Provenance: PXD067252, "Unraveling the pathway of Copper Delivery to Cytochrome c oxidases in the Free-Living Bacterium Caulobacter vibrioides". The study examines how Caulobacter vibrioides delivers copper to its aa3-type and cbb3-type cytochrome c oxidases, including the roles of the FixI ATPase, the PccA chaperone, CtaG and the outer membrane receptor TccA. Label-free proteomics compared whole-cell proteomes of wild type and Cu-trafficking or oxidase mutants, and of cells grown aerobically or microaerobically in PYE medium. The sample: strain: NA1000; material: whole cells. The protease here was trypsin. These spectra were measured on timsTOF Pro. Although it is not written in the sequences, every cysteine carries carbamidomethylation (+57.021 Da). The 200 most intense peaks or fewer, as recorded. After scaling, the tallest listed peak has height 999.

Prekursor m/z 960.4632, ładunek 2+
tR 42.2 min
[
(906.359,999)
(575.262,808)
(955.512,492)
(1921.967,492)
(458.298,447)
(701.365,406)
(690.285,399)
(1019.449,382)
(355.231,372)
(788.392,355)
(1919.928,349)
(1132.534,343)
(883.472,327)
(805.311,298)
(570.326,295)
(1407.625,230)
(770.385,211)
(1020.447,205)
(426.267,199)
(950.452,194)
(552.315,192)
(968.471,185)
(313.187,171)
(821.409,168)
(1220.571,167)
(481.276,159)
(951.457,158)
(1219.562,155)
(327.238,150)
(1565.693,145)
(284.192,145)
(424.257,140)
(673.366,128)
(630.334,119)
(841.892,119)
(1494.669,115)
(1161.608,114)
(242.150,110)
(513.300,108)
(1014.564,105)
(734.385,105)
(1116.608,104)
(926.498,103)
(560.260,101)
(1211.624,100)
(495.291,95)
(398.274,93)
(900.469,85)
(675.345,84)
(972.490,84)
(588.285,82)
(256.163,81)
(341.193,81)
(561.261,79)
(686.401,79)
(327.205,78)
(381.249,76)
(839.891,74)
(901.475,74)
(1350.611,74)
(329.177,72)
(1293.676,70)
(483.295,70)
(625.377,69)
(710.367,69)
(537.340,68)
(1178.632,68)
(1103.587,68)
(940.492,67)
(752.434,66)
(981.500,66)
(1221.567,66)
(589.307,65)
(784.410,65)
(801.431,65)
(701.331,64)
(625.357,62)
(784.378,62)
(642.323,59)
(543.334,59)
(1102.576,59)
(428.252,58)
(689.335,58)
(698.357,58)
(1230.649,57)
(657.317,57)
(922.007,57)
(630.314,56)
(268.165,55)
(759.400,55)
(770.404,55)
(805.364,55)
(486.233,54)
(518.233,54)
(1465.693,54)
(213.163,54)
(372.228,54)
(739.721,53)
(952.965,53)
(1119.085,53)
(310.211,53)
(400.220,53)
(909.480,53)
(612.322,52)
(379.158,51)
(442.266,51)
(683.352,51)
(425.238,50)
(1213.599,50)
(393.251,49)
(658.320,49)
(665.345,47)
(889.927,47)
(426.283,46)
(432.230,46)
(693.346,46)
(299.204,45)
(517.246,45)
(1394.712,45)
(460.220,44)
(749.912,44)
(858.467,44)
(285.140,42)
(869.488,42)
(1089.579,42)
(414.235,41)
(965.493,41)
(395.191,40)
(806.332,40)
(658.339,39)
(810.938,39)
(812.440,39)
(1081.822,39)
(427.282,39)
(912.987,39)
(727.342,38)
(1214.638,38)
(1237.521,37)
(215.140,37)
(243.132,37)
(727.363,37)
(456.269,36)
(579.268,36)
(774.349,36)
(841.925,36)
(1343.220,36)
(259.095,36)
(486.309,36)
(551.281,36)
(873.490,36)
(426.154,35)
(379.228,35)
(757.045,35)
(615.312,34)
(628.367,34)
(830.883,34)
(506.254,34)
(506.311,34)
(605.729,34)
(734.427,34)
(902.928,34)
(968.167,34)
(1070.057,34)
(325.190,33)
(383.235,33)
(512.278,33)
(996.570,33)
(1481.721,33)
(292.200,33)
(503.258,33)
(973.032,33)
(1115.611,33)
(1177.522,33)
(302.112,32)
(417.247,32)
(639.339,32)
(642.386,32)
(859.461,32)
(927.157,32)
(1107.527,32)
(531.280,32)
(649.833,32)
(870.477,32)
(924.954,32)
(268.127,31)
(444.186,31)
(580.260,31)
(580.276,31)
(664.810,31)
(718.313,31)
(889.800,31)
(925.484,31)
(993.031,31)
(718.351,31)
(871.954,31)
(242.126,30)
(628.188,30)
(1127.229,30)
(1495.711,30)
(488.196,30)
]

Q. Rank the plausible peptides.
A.
1) AAVLASGMSLITDDPMDGR (secure)

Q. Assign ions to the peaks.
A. 575.262 [y5] | 690.285 [y6] | 805.311 [y7] | 906.359 [y8] | 1019.449 [y9] | 1132.534 [y10] | 1219.562 [y11] | 1350.611 [y12] | 1407.625 [y13] | 1494.669 [y14] | 1565.693 [y15] | 839.891 [y16²⁺] | 924.954 [y18²⁺] | 242.150 [b3] | 355.231 [b4] | 426.267 [b5] | 513.300 [b6] | 570.326 [b7] | 701.365 [b8] | 788.392 [b9] | 1014.564 [b11] | 1115.611 [b12] | 1230.649 [b13] | 774.349 [y15-H2O²⁺] | 830.883 [y16-H2O²⁺] | 495.291 [b6-H2O] | 552.315 [b7-H2O] | 683.352 [b8-H2O] | 770.385 [b9-H2O] | 883.472 [b10-H2O] | 996.570 [b11-H2O] | 327.238 [a4] | 398.274 [a5] | 673.366 [a8] | 1919.928 [prec] | 215.140 [internal-IT] | 1020.447 [y9+i] | 1220.571 [y11+i] | 1221.567 [y11+2i]

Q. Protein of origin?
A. 3-methylmercaptopropionyl-CoA ligase (CCNA_00970, A0A0H3C895), residues 929 to 947.

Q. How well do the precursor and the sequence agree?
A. The mass error is -0.5 ppm, as the calculated m/z is 960.4637.

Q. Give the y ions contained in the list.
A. y5, y6, y7, y8, y9, y10, y11, y12, y13, y14, y15, y16 and y18.

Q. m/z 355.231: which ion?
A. m/z 355.231 is b4: the first 4 residues (AAVL), charge 1+.